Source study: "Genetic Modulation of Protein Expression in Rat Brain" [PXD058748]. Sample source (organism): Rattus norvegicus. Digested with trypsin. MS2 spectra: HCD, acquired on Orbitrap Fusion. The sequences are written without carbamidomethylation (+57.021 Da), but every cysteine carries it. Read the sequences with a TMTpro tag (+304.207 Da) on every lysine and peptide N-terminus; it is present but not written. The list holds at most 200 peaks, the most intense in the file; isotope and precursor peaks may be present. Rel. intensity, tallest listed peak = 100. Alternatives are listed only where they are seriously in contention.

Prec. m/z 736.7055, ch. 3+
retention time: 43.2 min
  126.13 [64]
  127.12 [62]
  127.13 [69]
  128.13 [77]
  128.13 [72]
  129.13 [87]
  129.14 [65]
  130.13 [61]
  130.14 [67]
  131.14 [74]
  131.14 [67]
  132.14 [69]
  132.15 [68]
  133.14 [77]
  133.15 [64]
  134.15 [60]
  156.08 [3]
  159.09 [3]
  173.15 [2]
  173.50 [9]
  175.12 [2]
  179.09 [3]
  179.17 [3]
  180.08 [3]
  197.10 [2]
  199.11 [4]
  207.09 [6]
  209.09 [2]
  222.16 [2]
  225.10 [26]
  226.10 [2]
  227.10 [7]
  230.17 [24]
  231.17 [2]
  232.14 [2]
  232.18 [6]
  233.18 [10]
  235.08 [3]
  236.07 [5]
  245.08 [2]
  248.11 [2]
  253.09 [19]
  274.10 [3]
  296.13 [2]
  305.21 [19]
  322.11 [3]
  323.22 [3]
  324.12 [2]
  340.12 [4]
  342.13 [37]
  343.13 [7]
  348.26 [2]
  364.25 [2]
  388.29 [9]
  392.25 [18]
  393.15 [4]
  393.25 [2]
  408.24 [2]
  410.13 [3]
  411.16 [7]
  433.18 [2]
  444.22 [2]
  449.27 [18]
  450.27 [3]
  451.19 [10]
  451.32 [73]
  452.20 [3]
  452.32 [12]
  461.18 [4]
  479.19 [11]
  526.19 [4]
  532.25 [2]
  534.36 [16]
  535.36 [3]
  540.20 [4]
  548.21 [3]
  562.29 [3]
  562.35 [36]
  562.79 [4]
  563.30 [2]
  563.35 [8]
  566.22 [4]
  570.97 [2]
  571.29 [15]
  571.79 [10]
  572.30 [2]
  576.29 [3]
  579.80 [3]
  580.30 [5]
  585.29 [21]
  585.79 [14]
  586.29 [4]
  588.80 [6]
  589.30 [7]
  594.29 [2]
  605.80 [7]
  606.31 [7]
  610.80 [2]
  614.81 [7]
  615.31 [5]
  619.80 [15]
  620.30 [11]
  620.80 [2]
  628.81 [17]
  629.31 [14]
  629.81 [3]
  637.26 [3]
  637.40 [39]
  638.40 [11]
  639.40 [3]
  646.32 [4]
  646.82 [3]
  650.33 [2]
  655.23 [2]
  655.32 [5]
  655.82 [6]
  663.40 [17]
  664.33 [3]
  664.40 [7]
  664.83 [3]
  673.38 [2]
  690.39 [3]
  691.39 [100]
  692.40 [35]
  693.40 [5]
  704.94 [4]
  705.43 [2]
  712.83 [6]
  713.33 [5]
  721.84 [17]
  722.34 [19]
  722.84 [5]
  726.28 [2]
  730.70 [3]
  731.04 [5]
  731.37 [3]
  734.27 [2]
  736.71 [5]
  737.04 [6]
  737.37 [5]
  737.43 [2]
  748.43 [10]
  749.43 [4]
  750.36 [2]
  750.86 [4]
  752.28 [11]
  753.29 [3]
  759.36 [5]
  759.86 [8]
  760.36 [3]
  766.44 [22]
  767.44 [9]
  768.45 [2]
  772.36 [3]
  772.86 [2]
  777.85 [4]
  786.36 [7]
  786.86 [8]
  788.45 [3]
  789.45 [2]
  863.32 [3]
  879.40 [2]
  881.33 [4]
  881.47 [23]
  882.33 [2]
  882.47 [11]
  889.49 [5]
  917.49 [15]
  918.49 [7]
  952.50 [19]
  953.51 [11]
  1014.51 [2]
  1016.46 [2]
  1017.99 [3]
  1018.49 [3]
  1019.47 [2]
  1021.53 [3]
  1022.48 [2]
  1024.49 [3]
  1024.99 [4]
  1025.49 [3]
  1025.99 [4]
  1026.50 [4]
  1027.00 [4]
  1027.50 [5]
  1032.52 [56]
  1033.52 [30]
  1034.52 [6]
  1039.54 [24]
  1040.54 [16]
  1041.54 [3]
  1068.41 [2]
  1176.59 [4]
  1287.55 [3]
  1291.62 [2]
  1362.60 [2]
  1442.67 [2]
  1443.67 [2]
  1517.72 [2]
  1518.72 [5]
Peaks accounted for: 451.32 [y1 +K], 637.40 [y2 +W], 766.44 [y3 +E], 881.47 [y4 +D], 952.50 [y5 +A], 1039.54 [y6 +S], 1176.59 [y7 +H], 588.80 [y7^2], 1291.62 [y8 +D], 646.32 [y8^2], 1517.72 [y10 +PE], 759.36 [y10^2], 392.25 [b1 +S], 449.27 [b2 +G], 562.35 [b3 +L], 691.39 [b4 +E], 788.45 [b5 +P], 917.49 [b6 +E], 1032.52 [b7 +D], 585.29 [b8^2 +H], 628.81 [b9^2 +S], 664.33 [b10^2 +A], 1442.67 [b11 +D], 721.84 [b11^2], 786.36 [b12^2 +E], 879.40 [b13^2 +W], 748.43 [y3-H2O], 1021.53 [y6-H2O], 579.80 [y7-H2O^2], 750.36 [y10-H2O^2], 673.38 [b4-H2O], 1014.51 [b7-H2O], 576.29 [b8-H2O^2], 619.80 [b9-H2O^2], 655.32 [b10-H2O^2], 712.83 [b11-H2O^2], 364.25 [a1], 534.36 [a3], 663.40 [a4], 889.49 [a6], 730.70 [precursor-H2O^3], 731.04 [precursor-NH3^3], 736.71 [precursor^3], 197.10 [internal HS-CO], 199.11 [internal EP-CO], 207.09 [internal HS-H2O], 209.09 [internal EP-H2O], 225.10 [internal HS], 227.10 [internal EP], 245.08 [internal ED], 253.09 [internal DH], 274.10 [internal SAD], 296.13 [internal HSA], 322.11 [internal DHS-H2O], 324.12 [internal PED-H2O], 340.12 [internal DHS], 342.13 [internal PED], 411.16 [internal DHSA], 479.19 [internal PEDH], 566.22 [internal PEDHS], 637.26 [internal PEDHSA], 159.09 [imm W], 305.21 [cleaved tag], 126.13 [reporter ion], 127.12 [reporter ion], 127.13 [reporter ion], 128.13 [reporter ion], 128.13 [reporter ion], 129.13 [reporter ion], 129.14 [reporter ion], 130.13 [reporter ion], 130.14 [reporter ion], 131.14 [reporter ion], 131.14 [reporter ion], 132.14 [reporter ion], 132.15 [reporter ion], 133.14 [reporter ion], 133.15 [reporter ion], 134.15 [reporter ion], 226.10 [internal HS M+1], 343.13 [internal PED M+1], 393.25 [b1 M+1], 450.27 [b2 M+1], 452.32 [y1 M+1], 535.36 [a3 M+1], 563.35 [b3 M+1], 585.79 [b8^2 M+1], 586.29 [b8^2 M+2], 589.30 [y7^2 M+1], 620.30 [b9-H2O^2 M+1], 620.80 [b9-H2O^2 M+2], 629.31 [b9^2 M+1], 629.81 [b9^2 M+2], 638.40 [y2 M+1], 639.40 [y2 M+2], 646.82 [y8^2 M+1], 655.82 [b10-H2O^2 M+1], 664.40 [a4 M+1], 664.83 [b10^2 M+1], 692.40 [b4 M+1], 693.40 [b4 M+2], 713.33 [b11-H2O^2 M+1], 722.34 [b11^2 M+1], 722.84 [b11^2 M+2], 731.37 [precursor-NH3^3 M+1], 737.04 [precursor^3 M+1], 737.37 [precursor^3 M+2], 749.43 [y3-H2O M+1], 750.86 [y10-H2O^2 M+1], 759.86 [y10^2 M+1], 760.36 [y10^2 M+2], 767.44 [y3 M+1], 768.45 [y3 M+2], 786.86 [b12^2 M+1], 789.45 [b5 M+1], 882.47 [y4 M+1], 918.49 [b6 M+1], 953.51 [y5 M+1], 1033.52 [b7 M+1], 1034.52 [b7 M+2], 1040.54 [y6 M+1], 1041.54 [y6 M+2], 1443.67 [b11 M+1]
Interpretation: SGLEPEDHSADEWK 99%
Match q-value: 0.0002
Protein: Sorbin and SH3 domain containing 1 (Sorbs1, A0ABK0LDC1)
Protein positions: 99-112
Species: Rattus norvegicus
Precursor neutral mass: 2207.095 Da